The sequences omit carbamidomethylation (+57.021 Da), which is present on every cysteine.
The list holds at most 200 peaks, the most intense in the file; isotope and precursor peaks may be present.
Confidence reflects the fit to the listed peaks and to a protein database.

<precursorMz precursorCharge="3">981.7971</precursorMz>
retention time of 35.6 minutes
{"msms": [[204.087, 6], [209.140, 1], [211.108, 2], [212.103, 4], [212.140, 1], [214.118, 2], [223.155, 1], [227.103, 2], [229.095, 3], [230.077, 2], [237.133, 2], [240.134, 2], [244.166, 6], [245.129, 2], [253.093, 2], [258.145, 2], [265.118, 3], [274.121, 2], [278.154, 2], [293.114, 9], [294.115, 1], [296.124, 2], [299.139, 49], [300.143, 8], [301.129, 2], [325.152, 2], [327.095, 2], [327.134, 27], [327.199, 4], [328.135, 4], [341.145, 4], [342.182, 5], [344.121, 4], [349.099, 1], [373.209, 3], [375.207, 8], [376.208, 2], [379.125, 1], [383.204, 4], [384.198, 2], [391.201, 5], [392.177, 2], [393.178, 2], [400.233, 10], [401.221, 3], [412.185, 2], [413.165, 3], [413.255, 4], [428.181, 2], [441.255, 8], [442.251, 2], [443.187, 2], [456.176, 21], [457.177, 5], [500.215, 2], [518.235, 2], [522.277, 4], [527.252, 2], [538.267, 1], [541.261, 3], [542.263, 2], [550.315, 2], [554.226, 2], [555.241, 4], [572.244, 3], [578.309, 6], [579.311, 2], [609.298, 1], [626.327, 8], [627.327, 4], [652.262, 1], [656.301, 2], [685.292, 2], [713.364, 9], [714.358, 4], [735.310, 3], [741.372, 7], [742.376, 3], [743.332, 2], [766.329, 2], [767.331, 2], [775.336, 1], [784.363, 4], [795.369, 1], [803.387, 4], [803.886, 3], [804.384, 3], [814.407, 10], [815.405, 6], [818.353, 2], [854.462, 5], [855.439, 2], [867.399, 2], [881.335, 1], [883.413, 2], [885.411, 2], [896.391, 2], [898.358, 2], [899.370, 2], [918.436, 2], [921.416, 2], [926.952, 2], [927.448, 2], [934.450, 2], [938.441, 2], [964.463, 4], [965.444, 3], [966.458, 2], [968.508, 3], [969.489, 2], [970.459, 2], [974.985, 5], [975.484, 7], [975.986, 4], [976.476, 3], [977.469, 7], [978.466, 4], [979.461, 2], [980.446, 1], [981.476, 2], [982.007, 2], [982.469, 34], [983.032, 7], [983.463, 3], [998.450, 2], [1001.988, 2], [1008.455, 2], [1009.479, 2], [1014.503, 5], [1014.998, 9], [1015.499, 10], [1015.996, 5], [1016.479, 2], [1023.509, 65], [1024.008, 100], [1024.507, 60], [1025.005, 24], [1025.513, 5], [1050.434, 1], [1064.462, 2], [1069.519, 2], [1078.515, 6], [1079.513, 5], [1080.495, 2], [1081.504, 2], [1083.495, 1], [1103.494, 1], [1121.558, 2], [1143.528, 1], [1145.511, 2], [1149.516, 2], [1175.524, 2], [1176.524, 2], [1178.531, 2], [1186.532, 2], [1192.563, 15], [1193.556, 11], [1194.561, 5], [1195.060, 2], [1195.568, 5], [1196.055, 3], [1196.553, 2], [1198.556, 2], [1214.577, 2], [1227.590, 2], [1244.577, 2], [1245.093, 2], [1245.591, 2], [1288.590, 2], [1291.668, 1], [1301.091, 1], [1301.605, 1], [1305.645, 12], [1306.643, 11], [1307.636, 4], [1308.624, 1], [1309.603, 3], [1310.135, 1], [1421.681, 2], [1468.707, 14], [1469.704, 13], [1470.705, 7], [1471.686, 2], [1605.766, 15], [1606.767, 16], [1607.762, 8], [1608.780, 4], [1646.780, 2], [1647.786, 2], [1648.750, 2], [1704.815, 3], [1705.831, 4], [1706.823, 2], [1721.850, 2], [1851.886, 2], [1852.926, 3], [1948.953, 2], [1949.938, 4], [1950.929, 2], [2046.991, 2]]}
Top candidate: YYEVNNDPPFVHYINTYTSPEPQR (prob. 0.90)
Calculated mass: 2942.3511 Da
Precursor mass error: +6.2 ppm
Precursor neutral mass: 2942.369 Da
Residues whose order the peaks leave open: N5-D7, F10-V11, P20-E21, P22-R24
Matched peaks: 1024.008 = y17²⁺ iso1, 1023.509 = y17²⁺, 1024.507 = y17²⁺ iso2, 299.139 = a2, 327.134 = b2, 1025.005 = y17²⁺ iso3, 456.176 = b3, 1606.767 = y13 iso1, 1192.563 = y10, 1605.766 = y13, 1468.707 = y12, 1469.704 = y12 iso1, 1305.645 = y11, 1193.556 = y10 iso1, 1306.643 = y11 iso1, 400.233 = y3, 814.407 = y7, 1015.499 = y17-NH3²⁺ iso1, 293.114 = internal YE, 1014.998 = y17-NH3²⁺, 713.364 = y6, 626.327 = y5, 300.143 = a2 iso1, 1607.762 = y13 iso2, 977.469 = y8, 975.484 = y16²⁺ iso1, 741.372 = internal PPFVHY, 1470.705 = y12 iso2, 578.309 = internal PPFVH, 1078.515 = y9, 815.405 = y7 iso1, 342.182 = internal PPF, 1014.503 = y17-H2O²⁺, 457.177 = b3 iso1, 1195.568 = y10 iso3, 1079.513 = y9 iso1, 974.985 = y16²⁺, 1194.561 = y10 iso2, 1015.996 = y17-NH3²⁺ iso2, 391.201 = internal YIN, 627.327 = y5 iso1, 1307.636 = y11 iso2, 975.986 = y16²⁺ iso2, 978.466 = y8 iso1, 803.387 = y13²⁺, 555.241 = b4, 328.135 = b2 iso1, 383.204 = y3-NH3, 344.121 = internal NND, 803.886 = y13²⁺ iso1, 742.376 = internal PPFVHY iso1, 804.384 = y13²⁺ iso2, 265.118 = internal TY, 229.095 = internal NN, 245.129 = internal PF, 527.252 = a4, 979.461 = y8 iso2, 443.187 = internal VNND, 230.077 = internal ND, 579.311 = internal PPFVH iso1, 1948.953 = y16, 428.181 = a3, 1851.886 = y15, 237.133 = internal VH, 1175.524 = y10-NH3, 898.358 = b7, 1176.524 = y10-NH3 iso1, 301.129 = internal HY, 214.118 = internal VN, 867.399 = b14-H2O²⁺, 227.103 = internal PE, 881.335 = b7-NH3, 209.140 = internal VH-CO, 652.262 = b5-NH3, 609.298 = y5-NH3, 294.115 = internal YE iso1

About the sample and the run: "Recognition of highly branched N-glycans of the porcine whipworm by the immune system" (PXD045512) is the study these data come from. Sample origin: Trichuris suis. Proteins were cut into peptides with trypsin. The instrument used was Q Exactive.